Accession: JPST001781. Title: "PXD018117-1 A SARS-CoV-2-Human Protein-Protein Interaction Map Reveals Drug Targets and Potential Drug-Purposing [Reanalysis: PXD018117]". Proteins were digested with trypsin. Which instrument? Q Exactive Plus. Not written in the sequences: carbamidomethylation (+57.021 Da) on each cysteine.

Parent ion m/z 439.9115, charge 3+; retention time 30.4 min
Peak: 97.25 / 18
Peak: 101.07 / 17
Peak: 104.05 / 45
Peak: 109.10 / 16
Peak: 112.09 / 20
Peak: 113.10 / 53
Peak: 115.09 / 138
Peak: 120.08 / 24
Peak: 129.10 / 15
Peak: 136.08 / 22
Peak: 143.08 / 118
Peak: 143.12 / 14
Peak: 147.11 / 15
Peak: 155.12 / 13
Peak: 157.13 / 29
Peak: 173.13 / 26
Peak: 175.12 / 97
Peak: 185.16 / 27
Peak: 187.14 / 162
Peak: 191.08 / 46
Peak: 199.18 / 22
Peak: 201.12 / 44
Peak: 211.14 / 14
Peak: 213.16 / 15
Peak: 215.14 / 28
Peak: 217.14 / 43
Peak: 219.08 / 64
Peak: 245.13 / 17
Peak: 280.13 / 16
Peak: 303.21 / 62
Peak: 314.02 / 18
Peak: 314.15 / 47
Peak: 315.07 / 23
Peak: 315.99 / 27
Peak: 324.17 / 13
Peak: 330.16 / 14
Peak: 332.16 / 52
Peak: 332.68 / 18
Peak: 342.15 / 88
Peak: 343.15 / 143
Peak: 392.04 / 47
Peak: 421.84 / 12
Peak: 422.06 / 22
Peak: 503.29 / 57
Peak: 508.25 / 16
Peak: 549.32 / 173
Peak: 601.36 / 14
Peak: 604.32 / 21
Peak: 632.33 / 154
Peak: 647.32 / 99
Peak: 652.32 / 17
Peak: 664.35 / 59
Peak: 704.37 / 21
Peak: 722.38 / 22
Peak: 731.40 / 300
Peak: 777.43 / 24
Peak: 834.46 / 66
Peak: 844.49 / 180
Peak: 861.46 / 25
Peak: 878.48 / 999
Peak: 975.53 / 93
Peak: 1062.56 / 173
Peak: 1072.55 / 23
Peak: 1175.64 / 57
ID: AALSMIVEAEKR (secure, 99%)
Modified residues: none; Error: +0.3 ppm; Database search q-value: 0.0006; Precursor neutral mass: 1316.713 Da
Identified fragments:
  175.12 y(1)
  303.21 y(2)
  503.29 y(4)
  632.33 y(5)
  731.40 y(6)
  844.49 y(7)
  975.53 y(8)
  1062.56 y(9)
  1175.64 y(10)
  143.08 b(2)
  115.09 a(2)
  314.15 int(LSM-H2O)
  332.16 int(LSM)
  104.05 imm M
  112.09 imm R-NH3